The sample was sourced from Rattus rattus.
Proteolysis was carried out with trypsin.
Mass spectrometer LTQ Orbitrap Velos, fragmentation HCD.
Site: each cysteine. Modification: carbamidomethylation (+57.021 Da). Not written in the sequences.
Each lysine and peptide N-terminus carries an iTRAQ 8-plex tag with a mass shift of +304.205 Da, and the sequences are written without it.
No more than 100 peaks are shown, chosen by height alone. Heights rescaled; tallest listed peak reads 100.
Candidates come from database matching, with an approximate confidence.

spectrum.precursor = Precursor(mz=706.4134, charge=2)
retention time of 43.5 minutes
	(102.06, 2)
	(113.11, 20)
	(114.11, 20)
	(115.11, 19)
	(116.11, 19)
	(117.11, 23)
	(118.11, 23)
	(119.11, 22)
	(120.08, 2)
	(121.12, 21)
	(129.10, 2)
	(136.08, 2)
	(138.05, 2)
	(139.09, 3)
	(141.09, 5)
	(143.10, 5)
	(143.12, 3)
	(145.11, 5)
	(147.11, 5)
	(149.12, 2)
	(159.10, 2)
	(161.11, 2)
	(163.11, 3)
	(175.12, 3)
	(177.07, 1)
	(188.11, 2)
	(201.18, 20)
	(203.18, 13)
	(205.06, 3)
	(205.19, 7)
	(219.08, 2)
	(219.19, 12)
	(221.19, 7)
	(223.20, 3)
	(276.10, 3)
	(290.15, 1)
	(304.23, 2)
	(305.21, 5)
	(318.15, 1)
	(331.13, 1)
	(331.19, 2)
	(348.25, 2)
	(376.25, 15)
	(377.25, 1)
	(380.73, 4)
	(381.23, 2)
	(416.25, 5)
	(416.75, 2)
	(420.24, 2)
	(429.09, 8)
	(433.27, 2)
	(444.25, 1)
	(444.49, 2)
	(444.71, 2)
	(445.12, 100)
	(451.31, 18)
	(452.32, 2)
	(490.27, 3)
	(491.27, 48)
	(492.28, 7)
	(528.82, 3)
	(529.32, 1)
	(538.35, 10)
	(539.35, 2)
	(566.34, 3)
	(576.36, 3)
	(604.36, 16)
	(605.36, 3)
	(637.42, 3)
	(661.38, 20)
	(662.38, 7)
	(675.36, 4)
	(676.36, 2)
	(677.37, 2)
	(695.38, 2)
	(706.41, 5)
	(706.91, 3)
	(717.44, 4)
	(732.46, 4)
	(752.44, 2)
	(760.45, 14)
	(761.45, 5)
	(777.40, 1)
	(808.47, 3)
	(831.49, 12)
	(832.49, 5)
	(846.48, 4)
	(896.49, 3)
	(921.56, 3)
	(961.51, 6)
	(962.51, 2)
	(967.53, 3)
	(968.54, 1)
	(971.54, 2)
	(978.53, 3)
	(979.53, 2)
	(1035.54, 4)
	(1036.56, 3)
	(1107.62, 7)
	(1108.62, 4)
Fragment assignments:
m/z 451.31: y1 +K
m/z 566.34: y2 +D
m/z 695.38: y3 +E
m/z 808.47: y4 +L
m/z 921.56: y5 +I
m/z 376.25: b1 +A
m/z 491.27: b2 +D
m/z 604.36: b3 +I
m/z 717.44: b4 +L
m/z 846.48: b5 +E
m/z 961.51: b6 +D
m/z 677.37: y3-H2O
m/z 348.25: a1
m/z 576.36: a3
m/z 706.41: precursor(2+)
m/z 102.06: immonium E
m/z 305.21: intact tag
m/z 113.11: tag reporter
m/z 114.11: tag reporter
m/z 115.11: tag reporter
m/z 116.11: tag reporter
m/z 117.11: tag reporter
m/z 118.11: tag reporter
m/z 119.11: tag reporter
m/z 121.12: tag reporter
m/z 377.25: b1 isotope
m/z 452.32: y1 isotope
m/z 492.28: b2 isotope
m/z 605.36: b3 isotope
m/z 706.91: precursor(2+) isotope
m/z 962.51: b6 isotope
Match: ADILEDK (0.90) / ADLLEDK (0.10)
Mass alone cannot separate the I and L versions.
Modified residues: only the fixed ones; Chemical formula: C48[13C]14H106N14[15N]2O20; Monoisotopic mass: 1410.8180 Da; Precursor error: -4.0 ppm; Share of listed intensity explained: 46%; Precursor neutral mass: 1410.812 Da; Order not shown by the fragments: none